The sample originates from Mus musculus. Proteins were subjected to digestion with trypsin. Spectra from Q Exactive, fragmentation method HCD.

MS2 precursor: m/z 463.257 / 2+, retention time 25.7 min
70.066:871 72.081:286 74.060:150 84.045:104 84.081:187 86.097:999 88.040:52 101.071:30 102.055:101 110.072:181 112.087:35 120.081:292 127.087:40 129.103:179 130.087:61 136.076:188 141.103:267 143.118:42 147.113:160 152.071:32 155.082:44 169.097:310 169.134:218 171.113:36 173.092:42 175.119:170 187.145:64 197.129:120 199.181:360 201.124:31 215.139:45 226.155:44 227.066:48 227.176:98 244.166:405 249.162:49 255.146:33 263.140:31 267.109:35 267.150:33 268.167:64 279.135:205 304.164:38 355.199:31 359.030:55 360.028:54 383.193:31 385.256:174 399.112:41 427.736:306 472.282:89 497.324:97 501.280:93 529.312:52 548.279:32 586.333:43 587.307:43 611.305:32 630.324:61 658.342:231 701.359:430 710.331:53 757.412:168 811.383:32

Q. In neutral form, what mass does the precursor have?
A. The m/z less the proton mass (1.00728), all multiplied by 2, is 924.499 Da.

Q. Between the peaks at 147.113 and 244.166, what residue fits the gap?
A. The residue mass of proline (P) is 97.053, which matches the gap of 97.053.

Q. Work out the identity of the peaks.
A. 70.066 is imm. P, 72.081 is imm. V, 84.045 is imm. E-H2O, 84.081 is imm. K-NH3, 88.040 is imm. D, 102.055 is imm. E, 129.103 is y1-H2O, 130.087 is y1-NH3, 141.103 is a2, 147.113 is y1, 169.097 is b2, 226.155 is y2-H2O, 244.166 is y2, 268.167 is b3, 355.199 is y3-H2O, 383.193 is internal-PVAD, 427.736 is y8++, 472.282 is y4, 587.307 is y5, 611.305 is internal-PVADVE, 658.342 is y6, 757.412 is y7

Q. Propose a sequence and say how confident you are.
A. APVADVEPK (99%)

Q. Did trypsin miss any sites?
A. None were missed.

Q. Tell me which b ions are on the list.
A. b2 and b3.

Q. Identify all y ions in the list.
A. y1, y2, y4, y5, y6, y7 and y8.

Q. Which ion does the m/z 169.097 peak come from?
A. The signal at m/z 169.097 corresponds to b2, namely the first 2 residues (AP), charge 1+.